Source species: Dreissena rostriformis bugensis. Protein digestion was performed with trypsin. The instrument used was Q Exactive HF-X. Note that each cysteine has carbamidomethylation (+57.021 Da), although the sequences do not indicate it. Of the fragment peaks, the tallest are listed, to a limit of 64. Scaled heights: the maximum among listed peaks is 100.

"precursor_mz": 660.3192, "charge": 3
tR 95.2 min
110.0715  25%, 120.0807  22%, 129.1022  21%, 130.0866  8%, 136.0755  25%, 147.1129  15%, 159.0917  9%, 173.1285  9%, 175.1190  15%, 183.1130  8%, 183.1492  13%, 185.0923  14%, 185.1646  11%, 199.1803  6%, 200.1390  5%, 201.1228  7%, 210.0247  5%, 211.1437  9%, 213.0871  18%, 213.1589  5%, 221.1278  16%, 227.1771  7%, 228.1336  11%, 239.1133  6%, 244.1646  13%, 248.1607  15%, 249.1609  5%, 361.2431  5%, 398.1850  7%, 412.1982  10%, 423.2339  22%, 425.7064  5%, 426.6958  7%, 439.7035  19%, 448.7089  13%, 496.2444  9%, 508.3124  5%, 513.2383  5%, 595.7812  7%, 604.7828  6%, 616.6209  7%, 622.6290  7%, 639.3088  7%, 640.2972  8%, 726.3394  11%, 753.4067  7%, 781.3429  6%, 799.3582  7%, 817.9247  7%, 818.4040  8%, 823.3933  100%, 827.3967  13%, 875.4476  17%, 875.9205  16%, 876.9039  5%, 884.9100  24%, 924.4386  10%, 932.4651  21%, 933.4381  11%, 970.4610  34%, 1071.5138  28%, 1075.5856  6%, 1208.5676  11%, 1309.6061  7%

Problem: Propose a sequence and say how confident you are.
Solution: LPDGSSLTHTFPSTDTFR [99%]

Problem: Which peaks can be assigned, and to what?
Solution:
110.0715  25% imm(H), 120.0807  22% imm(F), 129.1022  21% unassigned, 130.0866  8% unassigned, 136.0755  25% unassigned, 147.1129  15% unassigned, 159.0917  9% unassigned, 173.1285  9% internal SL-CO, 175.1190  15% y1, 183.1130  8% internal SL-H2O, 183.1492  13% a2, 185.0923  14% internal PS, 185.1646  11% unassigned, 199.1803  6% unassigned, 200.1390  5% unassigned, 201.1228  7% internal SL, 210.0247  5% unassigned, 211.1437  9% b2, 213.0871  18% internal PD, 213.1589  5% unassigned, 221.1278  16% unassigned, 227.1771  7% unassigned, 228.1336  11% unassigned, 239.1133  6% internal TH, 244.1646  13% unassigned, 248.1607  15% unassigned, 249.1609  5% unassigned, 361.2431  5% unassigned, 398.1850  7% unassigned, 412.1982  10% y7++, 423.2339  22% y3, 425.7064  5% unassigned, 426.6958  7% unassigned, 439.7035  19% unassigned, 448.7089  13% unassigned, 496.2444  9% b10-H2O++, 508.3124  5% unassigned, 513.2383  5% unassigned, 595.7812  7% y10-H2O++, 604.7828  6% y10++, 616.6209  7% unassigned, 622.6290  7% y17+++, 639.3088  7% y5, 640.2972  8% unassigned, 726.3394  11% y6, 753.4067  7% unassigned, 781.3429  6% unassigned, 799.3582  7% unassigned, 817.9247  7% unassigned, 818.4040  8% unassigned, 823.3933  100% y7, 827.3967  13% y15++, 875.4476  17% unassigned, 875.9205  16% unassigned, 876.9039  5% unassigned, 884.9100  24% y16++, 924.4386  10% y17-H2O++, 932.4651  21% unassigned, 933.4381  11% y17++, 970.4610  34% y8, 1071.5138  28% y9, 1075.5856  6% unassigned, 1208.5676  11% y10, 1309.6061  7% y11